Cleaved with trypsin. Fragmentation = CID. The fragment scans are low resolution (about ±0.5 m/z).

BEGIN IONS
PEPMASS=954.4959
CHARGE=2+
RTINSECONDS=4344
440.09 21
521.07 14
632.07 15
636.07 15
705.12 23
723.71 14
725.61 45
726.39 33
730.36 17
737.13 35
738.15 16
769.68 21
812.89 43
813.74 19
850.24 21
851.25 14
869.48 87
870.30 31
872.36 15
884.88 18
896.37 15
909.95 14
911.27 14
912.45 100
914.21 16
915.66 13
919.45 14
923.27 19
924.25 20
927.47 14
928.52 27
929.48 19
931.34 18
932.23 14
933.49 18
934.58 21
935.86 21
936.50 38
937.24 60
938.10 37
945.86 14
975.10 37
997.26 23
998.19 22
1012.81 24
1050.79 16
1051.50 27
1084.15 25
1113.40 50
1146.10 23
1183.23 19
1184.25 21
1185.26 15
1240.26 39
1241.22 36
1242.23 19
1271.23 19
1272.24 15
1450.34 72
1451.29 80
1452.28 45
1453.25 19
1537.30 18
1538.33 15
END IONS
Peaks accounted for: 521.07 [y4]; 636.07 [y5]; 737.13 [y6]; 850.24 [y7]; 997.26 [y8]; 1183.23 [y10]; 1240.26 [y11]; 1450.34 [y13]; 725.61 [y13^2]; 1537.30 [y14]; 812.89 [y15^2]; 869.48 [y16^2]; 911.27 [b10]; 440.09 [b5-H2O]; 738.15 [y6+i]; 851.25 [y7+i]; 1241.22 [y11+i]; 1538.33 [y14+i]
Peptide: AVLSSPIGGEFLTDC[Carbamidomethyl]LTK, probability 99%
Mass error: +3.3 ppm | Explained intensity: 32% | Cleavages seen: 11 of 17 | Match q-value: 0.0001 | Neutral mass: 1906.977 Da